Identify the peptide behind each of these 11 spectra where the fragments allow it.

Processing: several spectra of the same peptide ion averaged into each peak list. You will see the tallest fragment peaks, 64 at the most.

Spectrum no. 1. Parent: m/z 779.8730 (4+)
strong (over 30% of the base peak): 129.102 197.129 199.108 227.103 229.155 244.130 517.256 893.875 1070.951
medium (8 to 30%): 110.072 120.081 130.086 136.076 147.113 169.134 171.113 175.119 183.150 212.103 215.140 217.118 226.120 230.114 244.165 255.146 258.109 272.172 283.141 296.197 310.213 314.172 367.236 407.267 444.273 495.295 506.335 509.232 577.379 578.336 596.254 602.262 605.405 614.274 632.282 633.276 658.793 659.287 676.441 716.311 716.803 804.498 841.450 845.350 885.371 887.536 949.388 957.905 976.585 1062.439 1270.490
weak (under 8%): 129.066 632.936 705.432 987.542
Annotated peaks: 175.119 y1 +R | 272.172 y2 +P | 517.256 y5 +GGM | 632.282 y6 +N(+0.98) | 509.232 y9++ +NRD | 602.262 y11++ +AD | 659.287 y12++ +N | 716.311 y13++ +N | 845.350 y15++ +EE | 893.875 y16++ +P | 596.254 y16+++ | 957.905 y17++ +Q | 1070.951 y19++ +PE | 197.129 b2 +VP | 310.213 b3 +L | 407.267 b4 +P | 506.335 b5 +V | 605.405 b6 +V | 676.441 b7 +A | 804.498 b8 +Q | 976.585 b10 +TA | 255.146 y2-NH3 | 949.388 y17-NH3++ | 1062.439 y19-NH3++ | 887.536 b9-H2O | 169.134 a2 | 171.113 internal VA | 199.108 internal PE-CO | 212.103 internal QT-H2O | 226.120 internal QP | 227.103 internal PE | 230.114 internal QT | 258.109 internal EQ | 296.197 internal PVV | 367.236 internal PVVA | 495.295 internal PVVAQ | 577.379 internal PLPVVA | 633.276 y6 13C | 716.803 y13++ 13C
Suggested sequence: VPLPVVAQTAPEQPEENNADNRDN(+0.98)GGMPR, confident
Mods: deamidation on N24
Intensity explained: 67%

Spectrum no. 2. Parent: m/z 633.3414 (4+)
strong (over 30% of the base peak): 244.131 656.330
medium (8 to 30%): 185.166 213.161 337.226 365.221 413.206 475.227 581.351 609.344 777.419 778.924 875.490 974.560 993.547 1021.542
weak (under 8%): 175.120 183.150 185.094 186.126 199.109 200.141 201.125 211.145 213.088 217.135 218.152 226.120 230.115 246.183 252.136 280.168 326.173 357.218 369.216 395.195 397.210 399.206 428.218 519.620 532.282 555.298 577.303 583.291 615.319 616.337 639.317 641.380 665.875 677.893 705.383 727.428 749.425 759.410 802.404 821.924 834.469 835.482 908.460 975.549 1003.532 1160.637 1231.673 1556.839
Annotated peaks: 218.152 y2 +AK | 705.383 y6 | 875.490 y8 +GL | 974.560 y9 +V | 1160.637 y10 +W | 1231.673 y11 +A | 616.337 y11++ | 665.875 y12++ +V | 778.924 y14++ +PE | 519.620 y14+++ | 213.161 b2 +VI | 200.141 y2-H2O | 201.125 y2-NH3 | 185.166 a2 | 326.173 internal PEV | 369.216 internal PSIA | 397.210 internal PEVA | 532.282 internal PSIAY | 583.291 internal PEVAW | 975.549 y9 13C
Suggested sequence: VIPSIAYTEPEVAWVGLTEKEAK, fairly confident
Mods: none
Intensity explained: 27%
Species: Escherichia coli

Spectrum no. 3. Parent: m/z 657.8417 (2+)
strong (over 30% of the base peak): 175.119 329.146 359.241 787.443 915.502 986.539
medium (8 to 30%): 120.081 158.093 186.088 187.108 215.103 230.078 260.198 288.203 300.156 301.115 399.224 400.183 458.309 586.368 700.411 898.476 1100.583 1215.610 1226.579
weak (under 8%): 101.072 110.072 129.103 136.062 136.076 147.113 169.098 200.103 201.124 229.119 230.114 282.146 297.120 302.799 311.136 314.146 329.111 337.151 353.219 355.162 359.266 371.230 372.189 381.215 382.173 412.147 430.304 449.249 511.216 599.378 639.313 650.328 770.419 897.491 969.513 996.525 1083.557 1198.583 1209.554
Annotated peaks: 175.119 y1 +R | 288.203 y2 +L | 359.241 y3 +A | 458.309 y4 +V | 586.368 y5 +Q | 700.411 y6 +N | 787.443 y7 +S | 915.502 y8 +Q | 986.539 y9 +A | 1100.583 y10 +N | 1215.610 y11 +D | 215.103 b2 +VD | 329.146 b3 +N | 400.183 b4 +A | 158.093 y1-NH3 | 770.419 y7-NH3 | 897.491 y8-H2O | 898.476 y8-NH3 | 449.249 y8-H2O++ | 969.513 y9-NH3 | 1083.557 y10-NH3 | 1198.583 y11-NH3 | 311.136 b3-H2O | 382.173 b4-H2O | 511.216 b5-NH3 | 187.108 a2 | 372.189 a4 | 186.088 internal NA | 200.103 internal AQ | 230.078 internal DN | 301.115 internal DNA | 314.146 internal NAQ | 101.072 immonium Q
Suggested sequence: VDNAQSNQVALR, confident
Mods: none
Intensity explained: 72%

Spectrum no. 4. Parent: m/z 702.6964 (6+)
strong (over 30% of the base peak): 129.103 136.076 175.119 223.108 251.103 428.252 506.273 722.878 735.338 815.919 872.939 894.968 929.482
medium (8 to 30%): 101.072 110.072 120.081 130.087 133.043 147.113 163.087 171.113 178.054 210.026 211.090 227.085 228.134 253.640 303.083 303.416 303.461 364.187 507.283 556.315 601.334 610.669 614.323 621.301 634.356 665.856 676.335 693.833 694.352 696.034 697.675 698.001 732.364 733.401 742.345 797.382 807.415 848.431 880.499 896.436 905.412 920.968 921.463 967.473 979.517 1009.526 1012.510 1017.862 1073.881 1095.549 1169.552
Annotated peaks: 175.119 y1 +R | 506.273 y4 +PAY | 253.640 y4++ | 621.301 y5 +D | 735.338 y6 +N | 848.431 y7 +L | 979.517 b25+++ | 1017.862 b26+++ +D | 101.072 immonium Q | 110.072 immonium H | 120.081 immonium F | 136.076 immonium Y | 507.283 y4 13C
Suggested sequence: VLRPGYVKPKHEFNYQQAVERLPGEDPSQLNDPAYR, tentative

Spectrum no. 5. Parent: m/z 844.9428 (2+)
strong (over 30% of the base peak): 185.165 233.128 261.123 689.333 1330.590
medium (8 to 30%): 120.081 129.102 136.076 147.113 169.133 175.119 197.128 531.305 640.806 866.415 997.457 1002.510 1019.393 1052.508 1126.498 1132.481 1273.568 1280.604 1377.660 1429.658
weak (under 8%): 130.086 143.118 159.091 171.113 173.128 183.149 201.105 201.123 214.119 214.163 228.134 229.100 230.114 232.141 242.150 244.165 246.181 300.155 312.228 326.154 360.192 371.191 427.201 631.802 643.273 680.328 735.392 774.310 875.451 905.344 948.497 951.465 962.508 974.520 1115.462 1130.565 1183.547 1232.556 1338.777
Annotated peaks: 147.113 y1 +K | 246.181 y2 +V | 735.392 y6 | 951.465 y8 +SE | 1052.508 y9 +T | 1183.547 y10 +M | 1280.604 y11 +P | 640.806 y11++ | 1377.660 y12 +P | 689.333 y12++ | 312.228 b3 +VIV | 129.102 y1-H2O | 130.086 y1-NH3 | 631.802 y11-H2O++ | 680.328 y12-H2O++ | 185.165 a2 | 169.133 internal VP-CO | 197.128 internal VP | 201.105 internal PM-CO | 228.134 internal NL | 229.100 internal PM | 326.154 internal PPM | 427.201 internal PPMT | 643.273 internal PPMTSE
Suggested sequence: VIVPPMTSEMMNLVK, confident
Mods: none
Intensity explained: 45%
Species: Escherichia coli

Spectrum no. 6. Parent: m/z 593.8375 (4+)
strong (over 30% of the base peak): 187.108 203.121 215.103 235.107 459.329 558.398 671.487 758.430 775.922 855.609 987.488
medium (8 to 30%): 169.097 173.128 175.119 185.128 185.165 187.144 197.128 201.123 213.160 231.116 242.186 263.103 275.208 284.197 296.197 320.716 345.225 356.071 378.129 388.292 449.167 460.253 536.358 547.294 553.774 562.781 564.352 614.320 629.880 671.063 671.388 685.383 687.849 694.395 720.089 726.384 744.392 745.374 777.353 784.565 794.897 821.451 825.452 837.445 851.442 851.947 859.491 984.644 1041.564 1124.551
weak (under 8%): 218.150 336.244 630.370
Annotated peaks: 218.150 y2 +AK | 859.491 y8 | 629.880 y12++ | 694.395 y13++ +E | 758.430 y22+++ | 201.123 b2 +VT | 685.383 y13-H2O++ | 296.197 b3-H2O | 173.128 a2
Suggested sequence: VTITIAADSIETAVKSELVNVAK, fairly confident
Mods: none
Intensity explained: 12%
Species: Escherichia coli

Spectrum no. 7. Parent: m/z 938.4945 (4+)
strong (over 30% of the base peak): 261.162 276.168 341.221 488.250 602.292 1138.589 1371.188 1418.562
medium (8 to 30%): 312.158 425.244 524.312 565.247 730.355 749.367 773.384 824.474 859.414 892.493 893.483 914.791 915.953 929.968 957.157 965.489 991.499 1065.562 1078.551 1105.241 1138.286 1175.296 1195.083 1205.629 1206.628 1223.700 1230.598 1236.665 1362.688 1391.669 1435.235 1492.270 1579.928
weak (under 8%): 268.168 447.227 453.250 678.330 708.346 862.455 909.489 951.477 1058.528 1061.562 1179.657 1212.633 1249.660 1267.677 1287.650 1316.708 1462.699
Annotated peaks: 708.346 y7 | 773.384 y14++ | 859.414 y16++ +GD | 915.953 y17++ +I | 965.489 y18++ +V | 1058.528 y19++ +W | 1195.083 y22++ +N(+0.98)GT | 1230.598 y23++ +A | 1371.188 y26++ +PAL | 1435.235 y27++ +K | 957.157 y27+++ | 1061.562 y30+++ +TVI | 1175.296 y33+++ +LVE | 341.221 b3 +VQL | 1362.688 y26-NH3++
Suggested sequence: VQLVETVIKPALAN(+0.98)GTWVIGDRHDLSTQAYQGGGR, fairly confident
Mods: deamidation on N14
Intensity explained: 23%
Species: Escherichia coli

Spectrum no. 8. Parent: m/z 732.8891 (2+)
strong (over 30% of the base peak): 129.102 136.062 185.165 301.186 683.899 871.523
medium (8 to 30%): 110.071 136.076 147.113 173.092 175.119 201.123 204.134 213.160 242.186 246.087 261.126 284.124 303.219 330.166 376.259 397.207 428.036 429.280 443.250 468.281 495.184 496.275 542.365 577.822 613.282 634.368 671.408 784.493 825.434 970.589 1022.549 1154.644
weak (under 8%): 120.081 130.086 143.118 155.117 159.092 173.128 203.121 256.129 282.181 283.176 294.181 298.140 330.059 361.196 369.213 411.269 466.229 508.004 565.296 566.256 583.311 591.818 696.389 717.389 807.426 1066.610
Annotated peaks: 147.113 y1 +K | 204.134 y2 +G | 301.186 y3 +P | 429.280 y4 +K | 542.365 y5 +L | 671.408 y6 +E | 784.493 y7 +L | 871.523 y8 +S | 970.589 y9 +V | 213.160 b2 +VL | 495.184 b4 +S(+79.97)D | 129.102 y1-H2O | 130.086 y1-NH3 | 283.176 y3-H2O | 411.269 y4-H2O | 1154.644 y11-H3PO4 | 577.822 y11-H3PO4++ | 634.368 y12-H3PO4++ | 282.181 b3-H3PO4 | 397.207 b4-H3PO4 | 496.275 b5-H3PO4 | 583.311 b6-H3PO4 | 696.389 b7-H3PO4 | 825.434 b8-H3PO4 | 1066.610 b10-H3PO4 | 185.165 a2 | 683.899 precursor-H3PO4++ | 173.128 internal SL-CO | 201.123 internal SL | 242.186 internal LK | 330.166 internal SLE | 443.250 internal SLEL | 468.281 internal ELKP
Suggested sequence: VLS(+79.97)DVSLELKPGK, confident
Mods: phosphorylation on S3
Intensity explained: 71%
Species: Escherichia coli

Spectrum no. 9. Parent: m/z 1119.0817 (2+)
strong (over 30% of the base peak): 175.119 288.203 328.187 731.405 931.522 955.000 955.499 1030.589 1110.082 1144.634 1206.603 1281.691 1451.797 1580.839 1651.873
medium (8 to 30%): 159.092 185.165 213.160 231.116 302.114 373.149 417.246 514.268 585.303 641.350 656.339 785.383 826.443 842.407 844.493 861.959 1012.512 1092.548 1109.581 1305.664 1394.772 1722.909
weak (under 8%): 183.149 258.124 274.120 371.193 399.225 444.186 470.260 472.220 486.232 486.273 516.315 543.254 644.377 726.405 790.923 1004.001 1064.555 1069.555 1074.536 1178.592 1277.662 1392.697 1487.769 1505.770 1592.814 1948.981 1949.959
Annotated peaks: 175.119 y1 +R | 288.203 y2 +L | 417.246 y3 +E | 516.315 y4 +V | 644.377 y5 +Q | 731.405 y6 +S | 844.493 y7 +I | 931.522 y8 +S | 1030.589 y9 +V | 1069.555 y19++ | 213.160 b2 +VL | 328.187 b3 +D | 514.268 b4 +W | 585.303 b5 +A | 656.339 b6 +A | 785.383 b7 +E | 842.407 b8 +G | 1092.548 b10 +LH | 1949.959 b18 | 1004.001 y18-H2O++ | 1074.536 b10-H2O | 185.165 a2 | 486.273 a4 | 1064.555 a10 | 1110.082 precursor-H2O++ | 258.124 internal WA | 274.120 internal DW-CO | 302.114 internal DW | 371.193 internal AEGL | 373.149 internal DWA | 444.186 internal DWAA | 470.260 internal QVEL | 486.232 internal LDWA | 159.092 immonium W
Suggested sequence: VLDWAAEGLHN(+0.98)VSISQVELR, confident
Mods: deamidation on N11
Intensity explained: 48%
Species: Escherichia coli

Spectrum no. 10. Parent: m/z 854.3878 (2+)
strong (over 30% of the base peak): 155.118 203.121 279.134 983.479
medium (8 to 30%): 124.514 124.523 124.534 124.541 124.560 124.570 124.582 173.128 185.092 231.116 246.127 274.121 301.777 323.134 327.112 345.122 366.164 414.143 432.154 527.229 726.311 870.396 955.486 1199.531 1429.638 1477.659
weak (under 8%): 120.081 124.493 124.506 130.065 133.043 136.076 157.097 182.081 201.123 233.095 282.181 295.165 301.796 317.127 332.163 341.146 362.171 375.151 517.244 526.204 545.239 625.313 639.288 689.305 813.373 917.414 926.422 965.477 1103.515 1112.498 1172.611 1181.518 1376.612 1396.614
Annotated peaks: 182.081 y1 +Y | 279.134 y2 +P | 366.164 y3 +S | 689.305 y5 +HW | 917.414 y7 +ID | 1103.515 y9 +SV | 1376.612 y12 +GTD | 1477.659 y13 +T | 231.116 b2 +VM | 332.163 b3 +T | 1429.638 b13 | 203.121 a2 | 375.151 internal TGTD | 526.204 internal DHWS | 136.076 immonium Y
Suggested sequence: VMTGTDSVIDHWSPY, confident
Mods: none
Intensity explained: 31%
Species: Escherichia coli

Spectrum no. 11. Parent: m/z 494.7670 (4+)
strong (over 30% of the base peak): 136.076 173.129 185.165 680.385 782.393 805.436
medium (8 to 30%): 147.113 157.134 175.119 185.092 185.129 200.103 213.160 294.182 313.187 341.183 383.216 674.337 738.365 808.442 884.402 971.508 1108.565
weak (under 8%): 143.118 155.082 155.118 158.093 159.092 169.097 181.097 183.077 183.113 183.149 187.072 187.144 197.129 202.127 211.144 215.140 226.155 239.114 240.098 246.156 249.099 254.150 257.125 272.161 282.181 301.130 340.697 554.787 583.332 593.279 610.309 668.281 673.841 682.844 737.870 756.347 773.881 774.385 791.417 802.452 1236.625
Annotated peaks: 175.119 y1 +R | 246.156 y2 +A | 383.216 y3 +H | 583.332 y5 +SI | 680.385 y6 +P | 340.697 y6++ | 808.442 y7 +Q | 971.508 y8 +Y | 1108.565 y9 +H | 554.787 y9++ | 1236.625 y10 +Q | 682.844 y11++ +Q | 782.393 y13++ +AQ | 213.160 b2 +VL | 158.093 y1-NH3 | 791.417 y7-NH3 | 610.309 y10-NH3++ | 673.841 y11-H2O++ | 674.337 y11-NH3++ | 737.870 y12-H2O++ | 738.365 y12-NH3++ | 773.881 y13-NH3++ | 282.181 b3-H2O | 185.165 a2 | 157.134 internal IA-CO | 185.092 internal PS | 185.129 internal IA | 200.103 internal AQ | 254.150 internal SIA-H2O | 257.125 internal QQ | 272.161 internal SIA | 301.130 internal HY | 313.187 internal IAQ | 136.076 immonium Y | 774.385 y13-NH3++ 13C
Suggested sequence: VLSIAQQQHYQPSIHAR, confident
Mods: none
Intensity explained: 63%

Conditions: Sample origin: Escherichia coli. Note that fragmentation was by HCD.